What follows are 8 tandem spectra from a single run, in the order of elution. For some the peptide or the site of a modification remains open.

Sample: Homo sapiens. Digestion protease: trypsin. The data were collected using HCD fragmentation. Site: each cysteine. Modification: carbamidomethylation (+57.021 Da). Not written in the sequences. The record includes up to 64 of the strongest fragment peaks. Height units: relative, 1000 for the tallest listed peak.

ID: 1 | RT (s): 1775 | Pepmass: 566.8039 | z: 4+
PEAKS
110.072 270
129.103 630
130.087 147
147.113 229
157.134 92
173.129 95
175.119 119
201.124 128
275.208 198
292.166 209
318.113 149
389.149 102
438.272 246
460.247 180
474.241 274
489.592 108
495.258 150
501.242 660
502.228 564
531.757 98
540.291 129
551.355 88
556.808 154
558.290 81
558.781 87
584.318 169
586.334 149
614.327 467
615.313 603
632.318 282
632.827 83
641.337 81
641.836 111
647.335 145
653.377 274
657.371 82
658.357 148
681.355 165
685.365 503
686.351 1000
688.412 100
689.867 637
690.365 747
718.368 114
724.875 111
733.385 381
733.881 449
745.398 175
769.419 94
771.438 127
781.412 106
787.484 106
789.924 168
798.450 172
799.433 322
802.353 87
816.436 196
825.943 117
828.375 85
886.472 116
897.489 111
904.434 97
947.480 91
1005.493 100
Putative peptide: DRTQ(deam)IALSPNNHEVHIYKK
Certainty: 0.65
Runners-up: DRTQIALSPNNHEVHIYKK via the M+1 peak - 0.30
The extra dalton could be deamidation or an isotope peak.
Protein match: Actin-related protein 2/3 complex subunit 1A (ARPC1A, Q92747)
Fragment assignments under the best match: 110.072 (imm(H)), 129.103 (y1-H2O+), 130.087 (y1-NH3+), 147.113 (y1+), 173.129 (internal-LS-CO), 201.124 (internal-LS), 275.208 (y2+), 292.166 (internal-YK), 438.272 (y3+), 460.247 (y11+++), 502.228 (b4+), 551.355 (y4+), 584.318 (y9++), 615.313 (b5+), 632.827 (y10-NH3++), 641.337 (y10++), 641.836 (y10++ iso1), 658.357 (a6+), 681.355 (y11-NH3++), 686.351 (b6+), 688.412 (y5+), 689.867 (y11++), 690.365 (y11++ iso1), 724.875 (y12-NH3++), 733.385 (y12++), 733.881 (y12++ iso1), 771.438 (a7+), 787.484 (y6+), 789.924 (y13++), 799.433 (b7+), 816.436 (y14-H2O++), 886.472 (b8+)

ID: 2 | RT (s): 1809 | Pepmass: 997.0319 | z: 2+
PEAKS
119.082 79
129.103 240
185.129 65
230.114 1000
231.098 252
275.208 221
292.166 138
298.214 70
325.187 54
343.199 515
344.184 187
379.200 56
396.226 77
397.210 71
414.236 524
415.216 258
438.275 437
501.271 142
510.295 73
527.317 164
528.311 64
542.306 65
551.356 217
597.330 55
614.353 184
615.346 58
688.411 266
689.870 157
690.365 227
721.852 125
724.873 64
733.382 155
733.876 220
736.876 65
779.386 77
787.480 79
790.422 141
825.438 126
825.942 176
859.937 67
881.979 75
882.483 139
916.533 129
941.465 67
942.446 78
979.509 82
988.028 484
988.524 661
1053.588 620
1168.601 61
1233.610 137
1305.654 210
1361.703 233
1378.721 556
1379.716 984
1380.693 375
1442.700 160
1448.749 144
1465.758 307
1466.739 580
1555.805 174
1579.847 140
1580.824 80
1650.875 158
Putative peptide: TQIALSPNN(deam)HEVHIYKK
Certainty: 0.85
Runners-up: TQIALSPN(deam)NHEVHIYKK - 0.10
The fragments leave the site open.
Explained intensity: 76%
Protein match: Actin-related protein 2/3 complex subunit 1A (ARPC1A, Q92747)
Fragment assignments under the best match: 129.103 (y1-H2O+), 185.129 (internal-IA), 230.114 (b2+), 275.208 (y2+), 292.166 (internal-YK), 298.214 (internal-IAL), 325.187 (b3-H2O+), 343.199 (b3+), 396.226 (b4-H2O+), 397.210 (b4-NH3+), 414.236 (b4+), 438.275 (y3+), 510.295 (b5-NH3+), 527.317 (b5+), 542.306 (internal-HIYK), 551.356 (y4+), 597.330 (b6-NH3+), 614.353 (b6+), 688.411 (y5+), 690.365 (y11++), 721.852 (b13++), 724.873 (y12-H2O++), 733.876 (y12++), 787.480 (y6+), 790.422 (y13++), 825.438 (b8+), 825.942 (y14++), 859.937 (b15++), 882.483 (y15++), 916.533 (y7+), 988.028 (parent-H2O++), 988.524 (parent-NH3++), 1053.588 (y8+), 1168.601 (y9+), 1305.654 (b12+), 1361.703 (y11-H2O+), 1379.716 (y11+), 1442.700 (b13+), 1448.749 (y12-H2O+), 1466.739 (y12+), 1555.805 (b14+), 1579.847 (y13+), 1650.875 (y14+)

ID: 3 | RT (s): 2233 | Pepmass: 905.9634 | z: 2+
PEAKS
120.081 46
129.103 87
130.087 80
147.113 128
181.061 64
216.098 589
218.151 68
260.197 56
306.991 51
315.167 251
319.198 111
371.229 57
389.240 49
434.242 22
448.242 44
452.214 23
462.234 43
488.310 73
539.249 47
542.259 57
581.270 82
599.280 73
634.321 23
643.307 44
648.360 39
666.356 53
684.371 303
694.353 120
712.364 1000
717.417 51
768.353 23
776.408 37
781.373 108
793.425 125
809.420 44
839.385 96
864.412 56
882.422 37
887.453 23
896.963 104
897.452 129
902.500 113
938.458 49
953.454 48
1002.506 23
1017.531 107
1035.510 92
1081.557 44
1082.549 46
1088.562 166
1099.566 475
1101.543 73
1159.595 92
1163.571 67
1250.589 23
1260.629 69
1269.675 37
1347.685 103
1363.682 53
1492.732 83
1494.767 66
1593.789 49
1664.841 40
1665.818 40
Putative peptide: (ac)-DREVGIPPEQSLETAK
Certainty: 0.99
Runners-up: nothing close
Explained intensity: 64%
Protein match: Actin-related protein 3 (ACTR3, P61158)
Fragment assignments: 129.103 (y1-H2O+), 130.087 (y1-NH3+), 147.113 (y1+), 216.098 (internal-QS), 218.151 (y2+), 319.198 (y3+), 448.242 (y4+), 452.214 (internal-PPEQ), 539.249 (internal-PPEQS), 542.259 (b4+), 581.270 (b5-H2O+), 599.280 (b5+), 648.360 (y6+), 684.371 (a6+), 694.353 (b6-H2O+), 712.364 (b6+), 776.408 (y7+), 809.420 (b7+), 887.453 (y8-H2O+), 896.963 (parent-H2O++), 897.452 (parent-NH3++), 1002.506 (y9+), 1035.510 (b9+), 1081.557 (y10-H2O+), 1082.549 (y10-NH3+), 1099.566 (y10+), 1163.571 (b10+), 1269.675 (y12+), 1363.682 (b12+), 1492.732 (b13+), 1593.789 (b14+)

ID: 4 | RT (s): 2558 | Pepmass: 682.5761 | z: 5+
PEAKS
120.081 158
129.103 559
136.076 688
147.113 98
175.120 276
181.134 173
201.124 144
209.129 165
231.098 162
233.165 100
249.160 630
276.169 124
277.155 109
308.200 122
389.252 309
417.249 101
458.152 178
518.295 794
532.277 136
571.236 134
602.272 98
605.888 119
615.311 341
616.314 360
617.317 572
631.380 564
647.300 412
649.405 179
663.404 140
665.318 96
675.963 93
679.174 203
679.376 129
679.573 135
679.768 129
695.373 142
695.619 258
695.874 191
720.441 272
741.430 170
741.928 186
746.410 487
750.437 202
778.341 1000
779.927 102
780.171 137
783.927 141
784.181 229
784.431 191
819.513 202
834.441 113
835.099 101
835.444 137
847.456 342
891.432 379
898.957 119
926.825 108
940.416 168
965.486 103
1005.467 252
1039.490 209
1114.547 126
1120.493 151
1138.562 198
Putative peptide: YIKNPRIVLLDSSLEYKKGESQTDIEITR
Certainty: 0.90
Runners-up: nothing close
Explained intensity: 40%
Protein match: T-complex protein 1 subunit gamma (CCT3, P49368)
Fragment assignments: 136.076 (imm(Y)), 175.120 (y1+), 249.160 (a2+), 276.169 (y2+), 277.155 (b2+), 389.252 (y3+), 518.295 (y4+), 605.888 (b10++), 631.380 (y5+), 663.404 (b11++), 679.174 (parent-NH3^5), 679.376 (parent-NH3^5 iso1), 679.573 (parent-NH3^5 iso2), 679.768 (parent-NH3^5 iso3), 741.430 (b13-H2O++), 741.928 (b13-NH3++), 746.410 (y6+), 750.437 (b13++), 834.441 (y14++), 847.456 (y7+), 898.957 (y15++), 926.825 (b24+++)

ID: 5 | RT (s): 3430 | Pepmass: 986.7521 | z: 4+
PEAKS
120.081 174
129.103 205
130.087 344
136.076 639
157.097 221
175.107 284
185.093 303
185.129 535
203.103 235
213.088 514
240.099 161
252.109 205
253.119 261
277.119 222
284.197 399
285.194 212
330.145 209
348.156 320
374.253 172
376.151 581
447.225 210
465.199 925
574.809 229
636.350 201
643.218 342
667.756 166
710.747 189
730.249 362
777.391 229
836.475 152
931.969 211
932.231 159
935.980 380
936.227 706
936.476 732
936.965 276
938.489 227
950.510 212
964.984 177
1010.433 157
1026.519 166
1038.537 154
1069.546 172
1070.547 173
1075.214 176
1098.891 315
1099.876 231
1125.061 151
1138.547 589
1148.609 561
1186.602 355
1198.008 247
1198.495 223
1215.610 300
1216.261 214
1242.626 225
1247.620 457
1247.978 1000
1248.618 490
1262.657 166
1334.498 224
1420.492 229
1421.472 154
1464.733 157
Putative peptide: TTPSYVAFTDTERLIGDAAKNQVAMNPTNTVFDAKR via the M+1 peak
Certainty: 0.90
Runners-up: nothing close
Explained intensity: 41%
Protein match: Heat shock cognate 71 kDa protein (HSPA8, P11142)
Fragment assignments: 120.081 (imm(F)), 136.076 (imm(Y)), 175.107 (a2+), 185.093 (b2-H2O+), 203.103 (b2+), 284.197 (internal-LIG), 330.145 (internal-PSY-H2O), 348.156 (internal-PSY), 374.253 (y3+), 447.225 (internal-PSYV), 465.199 (internal-FTDT), 574.809 (y10++), 636.350 (y5+), 935.980 (y34++++), 936.227 (y34++++ iso1), 936.476 (y34++++ iso2), 950.510 (y8+), 1038.537 (y19++), 1069.546 (b20++), 1075.214 (y29+++), 1098.891 (y30+++), 1148.609 (y10+), 1262.657 (y11+), 1464.733 (y13+)

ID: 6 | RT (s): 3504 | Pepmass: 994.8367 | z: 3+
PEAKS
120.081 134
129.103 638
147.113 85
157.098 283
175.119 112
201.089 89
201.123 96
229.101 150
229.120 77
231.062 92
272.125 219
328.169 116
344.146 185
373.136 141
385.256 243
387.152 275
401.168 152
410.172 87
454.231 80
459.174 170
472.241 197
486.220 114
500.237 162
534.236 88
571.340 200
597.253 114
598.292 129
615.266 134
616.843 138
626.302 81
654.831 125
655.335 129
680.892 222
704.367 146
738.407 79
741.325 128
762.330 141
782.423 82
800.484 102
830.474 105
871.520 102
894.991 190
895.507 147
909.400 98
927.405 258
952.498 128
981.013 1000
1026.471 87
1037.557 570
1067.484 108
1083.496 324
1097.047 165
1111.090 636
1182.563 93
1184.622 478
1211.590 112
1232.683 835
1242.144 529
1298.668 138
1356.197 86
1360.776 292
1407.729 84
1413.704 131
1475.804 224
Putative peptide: GVDDLDFFIGDEAIDKPTYATKWPIR
Certainty: 0.99
Runners-up: nothing close
Explained intensity: 79%
Protein match: Actin-related protein 3B (ACTR3B, Q9P1U1)
Fragment assignments: 120.081 (imm(F)), 129.103 (a2+), 157.098 (b2+), 175.119 (y1+), 201.089 (internal-EA), 201.123 (internal-DL-CO), 229.120 (internal-DL), 231.062 (internal-DD), 272.125 (b3+), 344.146 (internal-DDL), 373.136 (internal-GDEA), 385.256 (y3+), 387.152 (b4+), 410.172 (internal-DFF), 459.174 (internal-DDLD), 472.241 (a5+), 500.237 (b5+), 571.340 (y4+), 597.253 (b6-H2O+), 615.266 (b6+), 616.843 (y10++), 680.892 (y11++), 738.407 (y12++), 762.330 (b7+), 800.484 (y6+), 830.474 (y14++), 871.520 (y7+), 894.991 (y15++), 909.400 (b8+), 952.498 (y16++), 981.013 (y17++), 1037.557 (y18++), 1083.496 (b20-NH3++), 1111.090 (y19++), 1184.622 (y20++), 1232.683 (y10+), 1242.144 (y21++), 1298.668 (y22++), 1356.197 (y23++), 1360.776 (y11+), 1413.704 (y24++), 1475.804 (y12+)

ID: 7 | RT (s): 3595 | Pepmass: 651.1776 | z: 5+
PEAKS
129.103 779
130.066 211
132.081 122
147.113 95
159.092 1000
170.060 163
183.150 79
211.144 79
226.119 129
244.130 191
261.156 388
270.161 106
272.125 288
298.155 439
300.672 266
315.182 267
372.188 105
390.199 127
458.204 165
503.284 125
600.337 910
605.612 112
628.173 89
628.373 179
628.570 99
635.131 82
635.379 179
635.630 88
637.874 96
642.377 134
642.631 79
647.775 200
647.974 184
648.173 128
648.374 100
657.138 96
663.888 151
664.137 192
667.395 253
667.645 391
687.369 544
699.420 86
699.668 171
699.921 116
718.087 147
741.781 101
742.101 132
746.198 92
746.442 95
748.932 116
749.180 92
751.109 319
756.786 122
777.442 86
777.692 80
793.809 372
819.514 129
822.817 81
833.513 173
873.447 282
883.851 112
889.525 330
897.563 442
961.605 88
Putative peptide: DGVWKPTLVILRINRAATFVKWSPLENK
Certainty: 0.99
Runners-up: nothing close
Explained intensity: 61%
Protein match: Actin-related protein 2/3 complex subunit 1A (ARPC1A, Q92747)
Fragment assignments: 129.103 (y1-H2O+), 147.113 (y1+), 159.092 (imm(W)), 183.150 (internal-PL-CO), 211.144 (internal-PL), 244.130 (a3+), 261.156 (y2+), 272.125 (b3+), 300.672 (y5++), 315.182 (internal-WK), 372.188 (y3-H2O+), 390.199 (y3+), 458.204 (b4+), 503.284 (y4+), 600.337 (y5+), 628.173 (y27^5), 628.373 (y27^5 iso1), 628.570 (y27^5 iso2), 635.379 (b17+++), 647.775 (parent-NH3^5), 647.974 (parent-NH3^5 iso1), 648.173 (parent-NH3^5 iso2), 648.374 (parent-NH3^5 iso3), 687.369 (y6+), 718.087 (b19+++), 751.109 (b20+++), 793.809 (b21+++), 873.447 (y7+), 889.525 (y23+++)

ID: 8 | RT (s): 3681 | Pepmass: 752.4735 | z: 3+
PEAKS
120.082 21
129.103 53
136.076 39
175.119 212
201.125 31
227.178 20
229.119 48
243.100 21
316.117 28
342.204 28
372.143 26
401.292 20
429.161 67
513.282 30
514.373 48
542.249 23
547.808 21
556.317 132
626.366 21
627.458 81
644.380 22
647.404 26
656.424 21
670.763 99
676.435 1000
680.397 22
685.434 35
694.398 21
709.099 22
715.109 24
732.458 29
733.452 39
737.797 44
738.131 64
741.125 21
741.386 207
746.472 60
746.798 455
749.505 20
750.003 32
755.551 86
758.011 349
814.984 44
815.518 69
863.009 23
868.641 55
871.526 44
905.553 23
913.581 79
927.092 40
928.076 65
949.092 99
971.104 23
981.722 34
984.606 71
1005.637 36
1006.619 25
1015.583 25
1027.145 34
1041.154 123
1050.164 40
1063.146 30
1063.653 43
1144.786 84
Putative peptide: LDIAGRDITRYLIKLLLLR
Certainty: 0.99
Runners-up: nothing close
Explained intensity: 80%
Protein match: Actin-related protein 2 (ACTR2, P61160)
Fragment assignments: 136.076 (imm(Y)), 175.119 (y1+), 201.125 (a2+), 227.178 (internal-LI), 229.119 (b2+), 342.204 (b3+), 401.292 (y3+), 514.373 (y4+), 547.808 (b10-NH3++), 556.317 (b10++), 626.366 (b6+), 627.458 (y5+), 676.435 (y17+++), 694.398 (b12++), 741.386 (b7+), 746.472 (parent-H2O+++), 746.798 (parent-NH3+++), 749.505 (y12-NH3++), 750.003 (y12-NH3++ iso1), 755.551 (y6+), 758.011 (y12++), 814.984 (b14++), 815.518 (y13++), 863.009 (b15-NH3++), 868.641 (y7+), 871.526 (b15++), 913.581 (y15-NH3++), 928.076 (b16++), 949.092 (y16-NH3++), 981.722 (y8+), 984.606 (b17++), 1005.637 (y17-NH3++), 1041.154 (b18++), 1063.146 (y18-NH3++), 1063.653 (y18-NH3++ iso1), 1144.786 (y9+)